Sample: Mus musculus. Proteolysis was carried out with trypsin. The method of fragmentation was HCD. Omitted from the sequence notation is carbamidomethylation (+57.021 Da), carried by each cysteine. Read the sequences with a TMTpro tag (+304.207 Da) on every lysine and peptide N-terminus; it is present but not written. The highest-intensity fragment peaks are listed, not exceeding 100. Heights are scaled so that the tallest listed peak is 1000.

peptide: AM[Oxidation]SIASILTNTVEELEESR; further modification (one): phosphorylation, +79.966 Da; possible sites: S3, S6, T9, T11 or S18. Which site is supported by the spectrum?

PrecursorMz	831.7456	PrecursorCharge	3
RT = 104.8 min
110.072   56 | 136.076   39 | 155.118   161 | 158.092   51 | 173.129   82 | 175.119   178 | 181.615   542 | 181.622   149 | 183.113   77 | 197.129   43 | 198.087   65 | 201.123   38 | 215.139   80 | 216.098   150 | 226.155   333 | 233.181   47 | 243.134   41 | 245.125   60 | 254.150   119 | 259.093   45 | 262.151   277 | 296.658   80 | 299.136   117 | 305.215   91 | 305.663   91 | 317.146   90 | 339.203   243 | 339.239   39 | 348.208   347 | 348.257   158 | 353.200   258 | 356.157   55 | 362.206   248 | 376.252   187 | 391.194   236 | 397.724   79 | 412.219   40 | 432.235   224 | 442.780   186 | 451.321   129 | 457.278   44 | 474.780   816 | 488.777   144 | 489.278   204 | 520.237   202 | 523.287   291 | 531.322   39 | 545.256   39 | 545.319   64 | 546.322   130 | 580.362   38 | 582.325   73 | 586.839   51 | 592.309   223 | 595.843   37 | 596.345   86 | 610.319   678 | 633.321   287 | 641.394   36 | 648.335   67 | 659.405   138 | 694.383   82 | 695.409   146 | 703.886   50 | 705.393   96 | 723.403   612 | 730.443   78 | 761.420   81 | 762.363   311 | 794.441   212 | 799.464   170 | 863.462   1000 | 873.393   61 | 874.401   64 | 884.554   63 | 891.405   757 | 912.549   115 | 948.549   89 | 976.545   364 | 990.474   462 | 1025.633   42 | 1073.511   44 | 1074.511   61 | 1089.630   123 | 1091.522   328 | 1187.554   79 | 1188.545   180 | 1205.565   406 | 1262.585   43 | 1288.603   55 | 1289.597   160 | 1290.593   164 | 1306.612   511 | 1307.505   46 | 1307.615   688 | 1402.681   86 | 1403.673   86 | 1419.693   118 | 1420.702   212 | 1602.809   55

Fits S6, not S3: b3+ at 610.319, b4+ at 723.403 and b5+ at 794.441. When tested against y11+ at 1306.612 and y12+ at 1419.693, the placement at S6 holds and the placement at T9 does not. There is a fit between y9+ at 1091.522, y10+ at 1205.565 and y11+ at 1306.612 and S6, and none between y9+ at 1091.522, y10+ at 1205.565 and y11+ at 1306.612 and T11. Site: S6. Peptide: AM[Oxidation]SIAS[Phospho]ILTNTVEELEESR.

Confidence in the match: confident, 99%
Fragment annotation: 158.092 is y1-NH3+, 173.129 is SI-CO internal, 175.119 is y1+, 183.113 is SI-H2O internal, 197.129 is LT-H2O internal, 198.087 is TN-H2O internal, 201.123 is SI internal, 215.139 is LT internal, 216.098 is TN internal, 243.134 is EL internal, 245.125 is y2-NH3+, 259.093 is EE internal, 262.151 is y2+, 299.136 is TNT-H2O internal, 305.215 is intact tag, 317.146 is TNT internal, 348.257 is a1+, 376.252 is b1+, 391.194 is y3+, 520.237 is y4+, 523.287 is b2+, 546.322 is b3-CH4SO+, 582.325 is a3+, 592.309 is b3-H2O+, 610.319 is b3+, 633.321 is y5+, 659.405 is b4-CH4SO+, 695.409 is a4+, 705.393 is b4-H2O+, 723.403 is b4+, 730.443 is b5-CH4SO+, 762.363 is y6+, 794.441 is b5+, 863.462 is b6-H3PO4+, 873.393 is y7-H2O+, 874.401 is y7-H2O+ isotope, 891.405 is y7+, 976.545 is b7-H3PO4+, 990.474 is y8+, 1073.511 is y9-H2O+, 1089.630 is b8-H3PO4+, 1091.522 is y9+, 1187.554 is y10-H2O+, 1188.545 is y10-NH3+, 1205.565 is y10+, 1288.603 is y11-H2O+, 1289.597 is y11-NH3+, 1290.593 is y11-NH3+ isotope, 1306.612 is y11+, 1307.615 is y11+ isotope, 1419.693 is y12+, 1602.809 is b12+